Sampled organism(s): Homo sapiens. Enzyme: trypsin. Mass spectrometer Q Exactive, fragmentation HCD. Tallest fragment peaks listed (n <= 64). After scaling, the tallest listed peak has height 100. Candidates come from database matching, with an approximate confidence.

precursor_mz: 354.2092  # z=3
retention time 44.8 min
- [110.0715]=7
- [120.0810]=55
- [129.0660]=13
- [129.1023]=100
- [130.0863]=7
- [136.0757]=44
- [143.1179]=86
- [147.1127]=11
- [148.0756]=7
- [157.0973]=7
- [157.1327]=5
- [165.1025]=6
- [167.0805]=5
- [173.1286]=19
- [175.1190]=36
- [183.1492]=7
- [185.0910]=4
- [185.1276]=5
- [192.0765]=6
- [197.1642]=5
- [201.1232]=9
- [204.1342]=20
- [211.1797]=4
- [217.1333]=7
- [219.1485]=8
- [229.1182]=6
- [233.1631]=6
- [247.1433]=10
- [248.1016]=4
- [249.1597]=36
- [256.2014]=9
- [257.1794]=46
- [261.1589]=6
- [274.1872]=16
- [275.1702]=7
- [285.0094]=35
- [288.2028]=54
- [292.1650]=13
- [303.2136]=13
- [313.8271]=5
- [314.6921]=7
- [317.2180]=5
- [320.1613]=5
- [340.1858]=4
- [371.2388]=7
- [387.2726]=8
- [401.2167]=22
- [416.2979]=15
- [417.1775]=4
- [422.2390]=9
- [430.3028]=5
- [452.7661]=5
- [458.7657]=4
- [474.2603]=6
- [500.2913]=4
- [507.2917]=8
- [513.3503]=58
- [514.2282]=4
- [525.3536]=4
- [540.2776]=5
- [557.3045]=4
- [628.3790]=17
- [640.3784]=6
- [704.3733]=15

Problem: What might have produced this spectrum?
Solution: {"[Carbamidomethyl]-VYIDPLKR": "fairly high, 90%"}

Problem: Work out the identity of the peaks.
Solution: 129.1023 a(1), 136.0757 imm(Y), 157.0973 b(1), 175.1190 y(1), 257.1794 y(4)++, 292.1650 a(2), 303.2136 y(2), 314.6921 y(5)++, 320.1613 b(2), 371.2388 y(6)++, 416.2979 y(3), 452.7661 y(7)++, 513.3503 y(4), 628.3790 y(5)